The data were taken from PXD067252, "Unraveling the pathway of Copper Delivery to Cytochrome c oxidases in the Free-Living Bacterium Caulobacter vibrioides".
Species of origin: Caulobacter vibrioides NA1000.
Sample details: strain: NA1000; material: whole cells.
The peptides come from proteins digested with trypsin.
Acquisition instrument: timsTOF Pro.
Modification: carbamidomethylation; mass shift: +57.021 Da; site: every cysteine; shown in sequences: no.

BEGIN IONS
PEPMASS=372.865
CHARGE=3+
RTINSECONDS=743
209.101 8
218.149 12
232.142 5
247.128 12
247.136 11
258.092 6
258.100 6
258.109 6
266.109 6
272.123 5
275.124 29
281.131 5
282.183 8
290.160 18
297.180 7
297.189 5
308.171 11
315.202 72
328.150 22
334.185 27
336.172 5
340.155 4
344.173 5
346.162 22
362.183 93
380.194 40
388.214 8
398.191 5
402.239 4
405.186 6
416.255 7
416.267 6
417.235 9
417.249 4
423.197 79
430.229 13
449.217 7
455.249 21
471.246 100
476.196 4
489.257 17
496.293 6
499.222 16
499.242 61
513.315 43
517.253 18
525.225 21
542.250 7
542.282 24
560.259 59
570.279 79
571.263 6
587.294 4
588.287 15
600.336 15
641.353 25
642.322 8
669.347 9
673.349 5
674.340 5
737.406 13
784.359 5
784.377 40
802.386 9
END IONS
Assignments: {"y2 +AK": 218.149, "y3 +P": 315.202, "y4 +D": 430.229, "y6 +AV": 600.336, "b3 +EIH": 380.194, "b4 +H": 517.253, "b5 +A": 588.287, "b7 +VD": 802.386, "b3-H2O": 362.183, "b4-H2O": 499.242, "b5-H2O": 570.279, "b6-H2O": 669.347, "b7-H2O": 784.377, "a4": 489.257, "int. HAV": 308.171, "int. HHA": 346.162, "int. HAVD": 423.197}
Possible identities: {"EIHHAVDPAK": "99%"}
Mods: none; Chemical formula: C49H77N15O15; Monoisotopic mass: 1115.5724 Da; Backbone bonds with an ion: 6 of 9; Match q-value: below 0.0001; Protein match: Integral membrane protein (CCNA_00352, A0A0H3C4C4); Residues: 121-130; Taxon: Caulobacter vibrioides; Order not shown by the fragments: E1-H3, A9-K10